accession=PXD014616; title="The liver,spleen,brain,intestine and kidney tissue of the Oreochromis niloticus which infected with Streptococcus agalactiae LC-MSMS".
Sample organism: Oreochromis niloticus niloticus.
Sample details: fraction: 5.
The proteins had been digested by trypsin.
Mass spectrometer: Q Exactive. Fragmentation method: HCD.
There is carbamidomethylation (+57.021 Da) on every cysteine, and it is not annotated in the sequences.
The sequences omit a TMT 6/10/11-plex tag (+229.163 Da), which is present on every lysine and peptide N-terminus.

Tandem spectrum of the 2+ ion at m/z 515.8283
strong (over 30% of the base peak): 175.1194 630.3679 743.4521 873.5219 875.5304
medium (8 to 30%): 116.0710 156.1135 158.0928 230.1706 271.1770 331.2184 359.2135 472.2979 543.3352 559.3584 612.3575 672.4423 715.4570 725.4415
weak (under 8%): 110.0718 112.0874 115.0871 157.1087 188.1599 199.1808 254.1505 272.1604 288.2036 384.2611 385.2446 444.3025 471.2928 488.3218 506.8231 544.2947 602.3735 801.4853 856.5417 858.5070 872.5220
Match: EIASLIR (prob. 0.90); alternatively EIASILR (prob. 0.05)
Mass alone cannot separate the I and L versions.
Formula: C43[13C]4H84N11[15N]O13 | Calculated mass: 1029.6385 Da | Matched intensity: 77% | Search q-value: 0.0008 | From protein: Macrophage-capping protein (CAPG, A0A669BKC4) | Residues: 206-212 | Protein's organism: Oreochromis niloticus | Measured neutral mass: 1029.642 Da
Marked peaks, taking the likeliest candidate: 112.0874 = immonium R-NH3; 157.1087 = y1-H2O+; 158.0928 = y1-NH3+; 175.1194 = y1+; 230.1706 = cleaved tag; 254.1505 = internal IAS-H2O; 271.1770 = y2-NH3+; 272.1604 = internal IAS; 288.2036 = y2+; 331.2184 = a1+; 359.2135 = b1+; 384.2611 = y3-NH3+; 385.2446 = internal IASL; 444.3025 = a2+; 471.2928 = y4-NH3+; 472.2979 = b2+; 488.3218 = y4+; 506.8231 = precursor-H2O++; 543.3352 = b3+; 559.3584 = y5+; 602.3735 = a4+; 612.3575 = b4-H2O+; 630.3679 = b4+; 672.4423 = y6+; 715.4570 = a5+; 725.4415 = b5-H2O+; 743.4521 = b5+; 856.5417 = b6+